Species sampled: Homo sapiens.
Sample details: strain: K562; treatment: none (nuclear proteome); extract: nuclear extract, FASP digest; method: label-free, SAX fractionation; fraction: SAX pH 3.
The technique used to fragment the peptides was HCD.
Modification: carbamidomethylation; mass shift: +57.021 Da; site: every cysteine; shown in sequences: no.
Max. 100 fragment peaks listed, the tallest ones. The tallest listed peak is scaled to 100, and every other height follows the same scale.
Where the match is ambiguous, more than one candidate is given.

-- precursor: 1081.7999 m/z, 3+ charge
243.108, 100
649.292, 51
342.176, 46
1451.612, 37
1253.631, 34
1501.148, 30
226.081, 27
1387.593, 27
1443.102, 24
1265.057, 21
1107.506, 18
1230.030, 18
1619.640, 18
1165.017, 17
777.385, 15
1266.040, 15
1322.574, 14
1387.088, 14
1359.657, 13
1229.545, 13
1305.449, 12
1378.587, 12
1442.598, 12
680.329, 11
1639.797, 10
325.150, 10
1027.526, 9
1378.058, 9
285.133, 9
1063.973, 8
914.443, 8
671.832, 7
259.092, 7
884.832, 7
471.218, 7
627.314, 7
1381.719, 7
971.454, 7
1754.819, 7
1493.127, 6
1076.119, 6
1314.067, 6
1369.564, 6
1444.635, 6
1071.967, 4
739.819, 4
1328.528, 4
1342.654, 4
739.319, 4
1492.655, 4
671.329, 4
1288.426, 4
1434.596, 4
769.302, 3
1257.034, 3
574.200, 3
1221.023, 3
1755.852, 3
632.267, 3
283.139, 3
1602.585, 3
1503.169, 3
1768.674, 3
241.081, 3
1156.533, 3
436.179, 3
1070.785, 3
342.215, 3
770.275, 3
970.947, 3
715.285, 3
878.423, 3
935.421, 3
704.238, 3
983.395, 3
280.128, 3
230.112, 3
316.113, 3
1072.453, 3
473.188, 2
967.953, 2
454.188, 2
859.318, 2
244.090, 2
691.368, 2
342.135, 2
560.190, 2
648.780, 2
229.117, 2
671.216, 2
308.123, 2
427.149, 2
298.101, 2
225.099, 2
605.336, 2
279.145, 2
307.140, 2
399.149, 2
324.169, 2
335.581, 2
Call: NQVEEDAEDSGEADDEEKPEIHKPGQNSF, confident
Elemental formula: C133H199N37O58 | Calculated mass: 3242.3760 Da | Precursor mass error: +0.6 ppm | Cleavages seen: 19 of 28 | Taxon: Homo sapiens | Precursor neutral mass: 3242.378 Da | Order taken from the database: N1-Q2, G11-E12, P19-E20, P24-F29
Peak assignments:
mz,ion
649.292,y_6
777.385,y_7 +K
914.443,y_8 +H
1027.526,y_9 +I
1253.631,y_11 +PE
627.314,y_11(2+)
1381.719,y_12 +K
691.368,y_12(2+)
1639.797,y_14 +EE
1754.819,y_15 +D
935.421,y_16(2+) +D
970.947,y_17(2+) +A
1063.973,y_19(2+) +GE
1107.506,y_20(2+) +S
1165.017,y_21(2+) +D
1229.545,y_22(2+) +E
1265.057,y_23(2+) +A
1322.574,y_24(2+) +D
1387.088,y_25(2+) +E
1451.612,y_26(2+) +E
1501.148,y_27(2+) +V
243.108,b_2 +NQ
342.176,b_3 +V
471.218,b_4 +E
715.285,b_6 +ED
632.267,y_6-NH3
1221.023,y_22-NH3(2+)
1314.067,y_24-NH3(2+)
1378.058,y_25-H2O(2+)
1378.587,y_25-NH3(2+)
1442.598,y_26-H2O(2+)
1443.102,y_26-NH3(2+)
1492.655,y_27-NH3(2+)
225.099,b_2-H2O
226.081,b_2-NH3
324.169,b_3-H2O
325.150,b_3-NH3
454.188,b_4-NH3
769.302,b_7-NH3
1076.119,parent-NH3(3+)
229.117,VE internal
241.081,EE-H2O internal
259.092,EE internal
283.139,PGQ internal
298.101,EDA-H2O internal
316.113,EDA internal
473.188,VEED internal
605.336,PEIHK internal
1387.593,y_25(2+) 13C